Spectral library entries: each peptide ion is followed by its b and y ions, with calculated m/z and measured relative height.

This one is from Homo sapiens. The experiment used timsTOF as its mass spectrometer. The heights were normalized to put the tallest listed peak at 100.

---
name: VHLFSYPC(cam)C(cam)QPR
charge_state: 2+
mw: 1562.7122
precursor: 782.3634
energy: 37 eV
data:
  237.135: 57  # b2
  350.219: 100  # b3
  400.230: 50  # y3
  497.287: 40  # b4
  584.319: 31  # b5
  720.292: 58  # y5
  747.382: 46  # b6
  817.344: 47  # y6
  980.408: 27  # y7
  1004.466: 38  # b8
  1067.440: 55  # y8
  1214.508: 72  # y9
  1327.592: 34  # y10

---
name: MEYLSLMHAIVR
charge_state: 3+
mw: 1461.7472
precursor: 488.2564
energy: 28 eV
data:
  261.090: 48  # b2
  298.187: 77  # y5^2
  363.708: 87  # y6^2
  387.271: 100  # y3
  458.309: 60  # y4
  463.766: 53  # y8^2
  520.308: 54  # y9^2
  595.367: 32  # y5
  601.839: 74  # y10^2
  666.361: 64  # y11^2
  726.408: 88  # y6
  839.492: 47  # y7
  926.524: 24  # y8
  1039.608: 57  # y9

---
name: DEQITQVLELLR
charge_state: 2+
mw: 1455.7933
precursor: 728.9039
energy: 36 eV
data:
  245.077: 81  # b2
  288.203: 55  # y2
  373.135: 45  # b3
  401.287: 64  # y3
  486.219: 24  # b4
  530.330: 55  # y4
  587.267: 26  # b5
  643.414: 81  # y5
  742.482: 51  # y6
  814.394: 61  # b7
  870.541: 45  # y7
  927.478: 24  # b8
  971.588: 100  # y8
  1056.521: 39  # b9
  1084.672: 38  # y9
  1212.731: 22  # y10